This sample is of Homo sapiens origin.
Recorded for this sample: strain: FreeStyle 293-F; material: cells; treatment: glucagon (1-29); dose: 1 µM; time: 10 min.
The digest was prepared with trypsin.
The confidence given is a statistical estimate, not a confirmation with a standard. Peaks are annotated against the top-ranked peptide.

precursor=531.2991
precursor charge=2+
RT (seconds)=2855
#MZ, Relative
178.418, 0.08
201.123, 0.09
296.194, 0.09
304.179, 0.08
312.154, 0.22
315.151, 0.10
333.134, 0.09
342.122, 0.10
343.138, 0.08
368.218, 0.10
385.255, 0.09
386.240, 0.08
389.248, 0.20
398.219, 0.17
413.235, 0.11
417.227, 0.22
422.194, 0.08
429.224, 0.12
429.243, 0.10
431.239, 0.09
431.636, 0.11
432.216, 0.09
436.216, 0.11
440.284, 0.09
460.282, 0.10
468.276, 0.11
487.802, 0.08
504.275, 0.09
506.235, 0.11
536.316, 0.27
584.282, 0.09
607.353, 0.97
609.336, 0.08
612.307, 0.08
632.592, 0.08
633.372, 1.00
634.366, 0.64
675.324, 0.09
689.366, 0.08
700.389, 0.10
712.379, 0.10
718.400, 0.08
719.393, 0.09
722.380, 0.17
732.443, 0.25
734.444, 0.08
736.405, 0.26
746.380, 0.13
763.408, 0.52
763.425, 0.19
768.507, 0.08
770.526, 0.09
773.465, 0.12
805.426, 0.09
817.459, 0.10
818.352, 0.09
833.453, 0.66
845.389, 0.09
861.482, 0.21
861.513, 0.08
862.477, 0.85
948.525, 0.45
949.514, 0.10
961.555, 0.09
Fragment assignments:
y(3) +RPL	385.255
y(5) +TF	633.372
y(6) +V	732.443
y(7) +E	861.482
y(7)(2+)	431.239
y(8) +S	948.525
b(2) +LS	201.123
b(7)	833.453
b(7)(2+)	417.227
b(3)-18	312.154
Putative IDs:
1) LSEVTFRPL, probability 0.99
Monoisotopic mass: 1060.5917 Da
Matched intensity: 28%
Bond coverage: 6 of 8
Protein: HEAT repeat-containing protein 1 (HEATR1, Q9H583)
Protein positions: 1907-1915
Species: Homo sapiens
Cleavage: one end was not made by the enzyme
Order not fixed by the main ion series: T5-F6, P8-L9